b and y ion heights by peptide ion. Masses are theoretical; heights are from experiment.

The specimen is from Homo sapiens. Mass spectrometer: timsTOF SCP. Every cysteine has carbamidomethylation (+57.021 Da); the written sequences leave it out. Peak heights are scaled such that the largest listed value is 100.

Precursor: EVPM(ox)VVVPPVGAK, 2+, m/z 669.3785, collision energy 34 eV
229.118 45 b2
275.171 10 y3
471.293 21 y5
473.206 25 b4
568.345 100 y6
667.414 57 y7
671.343 31 b6
766.482 47 y8
770.412 15 b7
865.551 29 y9
1109.639 22 y11

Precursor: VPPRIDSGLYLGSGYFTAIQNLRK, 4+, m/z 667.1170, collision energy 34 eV
416.298 34 y3
450.282 17 b4
468.269 52 b9 2+
472.288 48 y8 2+
530.341 44 y4
545.822 10 y9 2+
549.801 51 b10 2+
606.343 35 b11 2+
627.354 49 y10 2+
655.864 93 y11 2+
658.399 100 y5
678.393 18 b6
699.380 47 y12 2+
727.891 74 y13 2+
771.484 19 y6
784.433 58 y14 2+
822.447 20 b8
842.521 8 y7
865.965 39 y15 2+
935.531 23 b9
943.568 41 y8
1090.637 24 y9
1098.594 35 b10

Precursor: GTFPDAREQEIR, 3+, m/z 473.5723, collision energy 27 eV
288.203 28 y2
415.728 16 y6 2+
417.246 10 y3
451.246 100 y7 2+
501.736 15 b9 2+
508.760 47 y8 2+
545.304 12 y4
557.286 72 y9 2+
622.799 11 b11 2+
630.820 66 y10 2+
674.347 14 y5